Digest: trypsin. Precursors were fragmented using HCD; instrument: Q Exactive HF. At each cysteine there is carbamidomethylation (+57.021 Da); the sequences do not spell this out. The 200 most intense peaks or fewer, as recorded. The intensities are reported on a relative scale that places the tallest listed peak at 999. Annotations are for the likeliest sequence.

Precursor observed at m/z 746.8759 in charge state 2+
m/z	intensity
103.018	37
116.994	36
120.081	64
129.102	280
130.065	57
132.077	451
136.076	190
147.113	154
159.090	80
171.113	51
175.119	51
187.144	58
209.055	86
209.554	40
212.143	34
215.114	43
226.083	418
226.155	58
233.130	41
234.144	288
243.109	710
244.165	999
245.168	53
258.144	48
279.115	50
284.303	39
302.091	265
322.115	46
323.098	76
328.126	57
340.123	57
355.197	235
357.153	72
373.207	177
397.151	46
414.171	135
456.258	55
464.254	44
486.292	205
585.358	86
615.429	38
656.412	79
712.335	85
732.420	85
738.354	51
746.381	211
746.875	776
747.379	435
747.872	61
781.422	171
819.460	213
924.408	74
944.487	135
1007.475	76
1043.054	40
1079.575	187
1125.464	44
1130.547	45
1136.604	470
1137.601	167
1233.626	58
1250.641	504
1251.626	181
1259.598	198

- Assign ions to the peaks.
  147.113,y1
234.144,y2
712.335,y5
924.408,y7
456.258,b4
781.422,b7
944.487,b8
1130.547,b9
1259.598,b10
129.102,y1-18
738.354,prec-17(2+)
746.875,prec(2+)
136.076,imm(Y)
159.090,imm(W)
747.379,prec(2+) 13C

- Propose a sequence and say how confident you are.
  GRLEIPDYWESK (98%)